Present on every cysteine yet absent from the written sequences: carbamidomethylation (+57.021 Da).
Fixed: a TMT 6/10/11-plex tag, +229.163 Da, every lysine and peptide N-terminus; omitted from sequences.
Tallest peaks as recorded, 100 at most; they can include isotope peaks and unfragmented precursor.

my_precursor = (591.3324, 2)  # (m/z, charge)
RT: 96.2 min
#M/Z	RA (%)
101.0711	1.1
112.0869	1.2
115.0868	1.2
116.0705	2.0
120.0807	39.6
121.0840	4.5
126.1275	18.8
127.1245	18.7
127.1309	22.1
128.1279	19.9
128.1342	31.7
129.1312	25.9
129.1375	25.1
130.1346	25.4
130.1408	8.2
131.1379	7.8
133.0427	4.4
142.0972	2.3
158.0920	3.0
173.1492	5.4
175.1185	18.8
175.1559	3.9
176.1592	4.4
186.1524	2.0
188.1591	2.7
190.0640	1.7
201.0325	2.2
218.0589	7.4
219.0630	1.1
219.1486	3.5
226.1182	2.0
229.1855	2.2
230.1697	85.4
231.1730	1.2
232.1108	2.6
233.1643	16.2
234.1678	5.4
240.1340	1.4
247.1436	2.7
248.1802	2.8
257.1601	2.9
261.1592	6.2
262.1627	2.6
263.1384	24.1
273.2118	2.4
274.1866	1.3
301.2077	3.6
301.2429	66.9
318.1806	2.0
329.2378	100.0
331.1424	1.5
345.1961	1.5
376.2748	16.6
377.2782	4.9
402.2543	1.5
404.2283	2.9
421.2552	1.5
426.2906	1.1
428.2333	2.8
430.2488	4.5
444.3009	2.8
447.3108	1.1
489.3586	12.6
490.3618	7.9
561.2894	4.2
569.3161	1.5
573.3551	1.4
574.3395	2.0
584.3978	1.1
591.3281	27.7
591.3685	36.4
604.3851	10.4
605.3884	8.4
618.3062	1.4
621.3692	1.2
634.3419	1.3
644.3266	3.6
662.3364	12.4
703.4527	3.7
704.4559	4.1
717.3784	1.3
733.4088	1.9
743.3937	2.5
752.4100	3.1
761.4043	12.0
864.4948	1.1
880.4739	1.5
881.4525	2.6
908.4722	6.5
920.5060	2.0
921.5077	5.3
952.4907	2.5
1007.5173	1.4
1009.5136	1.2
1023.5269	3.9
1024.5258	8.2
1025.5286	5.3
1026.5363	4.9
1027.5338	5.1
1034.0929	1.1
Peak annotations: imm R-17 at 112.0869 | imm F at 120.0807 | imm F M+1 at 121.0840 | reporter ion at 126.1275 | reporter ion at 127.1245 | reporter ion at 127.1309 | reporter ion at 128.1279 | reporter ion at 128.1342 | reporter ion at 129.1312 | reporter ion at 129.1375 | reporter ion at 130.1346 | reporter ion at 130.1408 | reporter ion at 131.1379 | y1-17 at 158.0920 | y1 at 175.1185 | whole tag at 230.1697 | whole tag M+1 at 231.1730 | y2-17 at 257.1601 | a1 at 273.2118 | y2 at 274.1866 | b1 at 301.2077 | a2 at 402.2543 | y3-17 at 404.2283 | y3 at 421.2552 | b2 at 430.2488 | b3 at 561.2894 | parent^2 at 591.3281 | y5 at 621.3692 | a4 at 634.3419 | b4-18 at 644.3266 | b4 at 662.3364 | a5 at 733.4088 | b5-18 at 743.3937 | y6 at 752.4100 | b5 at 761.4043 | a6 at 880.4739 | y7 at 881.4525 | b6 at 908.4722
Sequence: AEMTVFVR
Estimated confidence: very high
Calculated monoisotopic mass: 1180.6477 Da
Matched intensity: 50%
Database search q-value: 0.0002
Organism: Mus musculus
Measured neutral mass: 1180.650 Da

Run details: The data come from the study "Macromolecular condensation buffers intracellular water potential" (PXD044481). The sample derives from Mus musculus. Conditions of this sample: material: primary lung fibroblasts; tmt channels: control, hypoosmotic, hyperosmotic, low temperature, high temperature (duplicates) mixed in one run. Protein digestion was performed with trypsin. Fragmentation: HCD; instrument: Q Exactive.